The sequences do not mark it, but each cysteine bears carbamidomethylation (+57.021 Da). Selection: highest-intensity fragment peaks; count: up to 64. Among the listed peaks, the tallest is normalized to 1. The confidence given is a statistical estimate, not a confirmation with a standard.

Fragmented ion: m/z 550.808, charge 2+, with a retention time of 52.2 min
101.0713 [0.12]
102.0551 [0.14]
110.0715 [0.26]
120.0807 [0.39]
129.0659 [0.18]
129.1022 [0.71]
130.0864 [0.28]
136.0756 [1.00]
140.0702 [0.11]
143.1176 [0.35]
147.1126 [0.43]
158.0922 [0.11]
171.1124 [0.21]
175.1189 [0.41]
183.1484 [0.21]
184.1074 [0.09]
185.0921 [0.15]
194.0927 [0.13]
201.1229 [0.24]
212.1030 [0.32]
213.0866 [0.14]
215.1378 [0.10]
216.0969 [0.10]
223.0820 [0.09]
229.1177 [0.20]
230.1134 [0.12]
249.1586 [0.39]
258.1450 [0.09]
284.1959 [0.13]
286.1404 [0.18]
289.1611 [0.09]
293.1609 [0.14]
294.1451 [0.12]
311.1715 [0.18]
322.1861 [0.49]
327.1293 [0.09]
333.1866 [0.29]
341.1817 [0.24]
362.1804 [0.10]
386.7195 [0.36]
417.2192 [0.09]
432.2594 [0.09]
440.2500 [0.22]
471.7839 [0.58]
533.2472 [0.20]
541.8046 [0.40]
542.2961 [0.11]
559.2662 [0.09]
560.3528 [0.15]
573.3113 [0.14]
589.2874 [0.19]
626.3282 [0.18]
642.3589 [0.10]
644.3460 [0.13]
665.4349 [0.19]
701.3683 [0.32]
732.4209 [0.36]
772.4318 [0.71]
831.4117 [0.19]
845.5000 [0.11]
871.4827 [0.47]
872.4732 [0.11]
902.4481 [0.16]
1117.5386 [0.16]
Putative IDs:
- QTVPDKVWK (almost certain, 99%)
Chemical formula: C51H81N13O14 | Theoretical neutral mass: 1099.6026 Da | Bond coverage: 6 of 8 | Taxon: Mus musculus | Residues whose order the peaks leave open: Q1-T2, P4-D5
Fragment ions:
mz,ion
101.0713,a1
129.1022,y1-H2O
130.0864,y1-NH3
147.1126,y1
212.1030,b2-H2O
213.0866,b2-NH3
230.1134,b2
311.1715,b3-H2O
333.1866,y2
341.1817,int(PDK)
386.7195,y6(2+)
432.2594,y3
440.2500,int(VPDK)
541.8046,precursor-H2O(2+)
542.2961,precursor-NH3(2+)
560.3528,y4
626.3282,int(PDKVW)
772.4318,y6

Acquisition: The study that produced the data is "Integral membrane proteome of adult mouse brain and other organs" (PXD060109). Material from Mus musculus was analysed. Recorded for this sample: genotype: wild type; material: forebrain; extract: integral membrane fraction (carbonate-extracted); time: adult. Digestion was done with trypsin.